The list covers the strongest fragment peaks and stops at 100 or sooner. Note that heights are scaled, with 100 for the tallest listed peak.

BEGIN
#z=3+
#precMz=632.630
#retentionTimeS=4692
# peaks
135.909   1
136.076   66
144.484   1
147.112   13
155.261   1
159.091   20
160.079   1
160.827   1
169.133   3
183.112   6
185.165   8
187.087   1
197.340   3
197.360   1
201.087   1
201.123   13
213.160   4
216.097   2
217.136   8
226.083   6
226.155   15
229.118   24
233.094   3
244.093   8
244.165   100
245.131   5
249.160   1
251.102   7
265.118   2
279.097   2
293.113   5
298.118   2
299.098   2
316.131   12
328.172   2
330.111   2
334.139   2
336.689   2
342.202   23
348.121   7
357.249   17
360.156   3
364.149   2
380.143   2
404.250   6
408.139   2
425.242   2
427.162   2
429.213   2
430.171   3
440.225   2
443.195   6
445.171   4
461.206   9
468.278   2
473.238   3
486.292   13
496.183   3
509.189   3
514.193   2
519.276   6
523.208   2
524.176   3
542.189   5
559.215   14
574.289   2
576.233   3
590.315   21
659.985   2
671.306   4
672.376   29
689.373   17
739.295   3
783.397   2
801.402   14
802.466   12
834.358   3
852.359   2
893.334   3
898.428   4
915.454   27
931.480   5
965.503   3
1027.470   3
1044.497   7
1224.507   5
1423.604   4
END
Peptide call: IDIMTDYENEWEIPK (0.99)
Elemental formula: C85H126N18O29S | Calculated monoisotopic mass: 1894.8659 Da | Bonds covered: 11 of 14 | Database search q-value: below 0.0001 | Taxon: Sordaria macrospora | Order not shown by the fragments: I1-D2, D6-Y7, N9-E10
Peak identities: 136.076 Imm-Y; 147.112 y1+; 159.091 Imm-W; 201.123 a2+; 216.097 internal-EN-CO; 217.136 internal-IM-CO; 226.083 internal-EN-H2O; 226.155 y2-H2O+; 229.118 b2+; 233.094 internal-MT; 244.093 internal-EN; 244.165 y2+; 245.131 internal-IM; 251.102 internal-DY-CO; 265.118 internal-YE-CO; 279.097 internal-DY; 293.113 internal-YE; 298.118 internal-EW-H2O; 316.131 internal-EW; 328.172 y5-NH3++; 330.111 internal-MTD-H2O; 336.689 y5++; 342.202 b3+; 348.121 internal-MTD; 357.249 y3+; 360.156 internal-DIM; 380.143 internal-TDY; 408.139 internal-DYE; 427.162 internal-EWE-H2O; 429.213 internal-WEI; 430.171 internal-NEW; 445.171 internal-EWE; 461.206 internal-DIMT; 468.278 y4-H2O+; 473.238 b4+; 486.292 y4+; 509.189 internal-TDYE; 559.215 internal-ENEW; 574.289 b5+; 671.306 b6-H2O+; 672.376 y5+; 783.397 y6-H2O+; 898.428 y7-NH3+; 915.454 y7+; 1027.470 y8-NH3+; 1044.497 y8+; 1224.507 b10+
Probably co-isolated: VLAEYLANGYLVADSGLK/3 at m/z 632.68, with 213.160 b2+; 404.250 y4+; 519.276 y5+; 590.315 y6+; 802.466 y8+; 931.480 b9+

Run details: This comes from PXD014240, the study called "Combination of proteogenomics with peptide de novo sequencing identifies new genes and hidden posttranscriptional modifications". The sample was taken from Sordaria macrospora. Conditions of this sample: strain: R19027 (wild type); genotype: wild type; genome: PRJNA391581; material: mycelium; time: 7 days; medium: BMM liquid medium; method: trypsin digestion, pH 8. Proteins were cut into peptides with trypsin.